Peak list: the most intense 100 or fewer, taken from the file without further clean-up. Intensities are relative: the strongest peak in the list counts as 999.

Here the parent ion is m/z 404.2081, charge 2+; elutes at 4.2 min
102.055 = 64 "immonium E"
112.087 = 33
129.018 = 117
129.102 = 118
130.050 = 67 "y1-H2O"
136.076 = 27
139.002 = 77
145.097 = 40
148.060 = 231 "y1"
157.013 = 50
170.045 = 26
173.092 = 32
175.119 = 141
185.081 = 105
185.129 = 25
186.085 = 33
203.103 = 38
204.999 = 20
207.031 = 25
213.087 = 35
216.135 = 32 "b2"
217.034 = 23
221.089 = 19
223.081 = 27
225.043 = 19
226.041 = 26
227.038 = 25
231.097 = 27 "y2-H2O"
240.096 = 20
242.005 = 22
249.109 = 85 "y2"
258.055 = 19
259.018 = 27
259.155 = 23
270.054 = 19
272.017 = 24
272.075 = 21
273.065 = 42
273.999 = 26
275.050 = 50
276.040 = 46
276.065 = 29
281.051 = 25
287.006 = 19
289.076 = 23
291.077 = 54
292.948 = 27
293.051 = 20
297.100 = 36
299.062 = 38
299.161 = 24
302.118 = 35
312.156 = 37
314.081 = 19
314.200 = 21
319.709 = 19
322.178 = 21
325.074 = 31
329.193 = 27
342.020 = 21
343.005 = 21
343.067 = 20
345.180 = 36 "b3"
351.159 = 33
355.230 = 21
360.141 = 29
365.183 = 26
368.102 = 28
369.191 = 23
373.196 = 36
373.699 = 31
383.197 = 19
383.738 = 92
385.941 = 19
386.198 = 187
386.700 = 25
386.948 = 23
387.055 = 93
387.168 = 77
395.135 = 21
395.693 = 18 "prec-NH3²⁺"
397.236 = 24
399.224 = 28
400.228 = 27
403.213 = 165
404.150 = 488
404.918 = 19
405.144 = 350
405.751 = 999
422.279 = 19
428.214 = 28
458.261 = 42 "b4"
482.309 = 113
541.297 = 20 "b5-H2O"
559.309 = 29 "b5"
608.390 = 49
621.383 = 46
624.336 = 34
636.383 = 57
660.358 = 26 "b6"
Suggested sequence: SKELTTE (fairly high)
Molecular formula: C33H58N8O15
Theoretical neutral mass: 806.4022 Da
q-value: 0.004
Protein: Keratin, type I cytoskeletal 10 (KRT10, P13645)
Location: 344-350
Species: Homo sapiens
Cleavage: one end was not made by the enzyme
Order not fixed by the main ion series: S1-K2

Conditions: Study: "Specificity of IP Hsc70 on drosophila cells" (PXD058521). Organism(s): Drosophila melanogaster. Sample details: material: cells. Digest: trypsin. The measurements used Q Exactive HF as the mass spectrometer and HCD for fragmentation.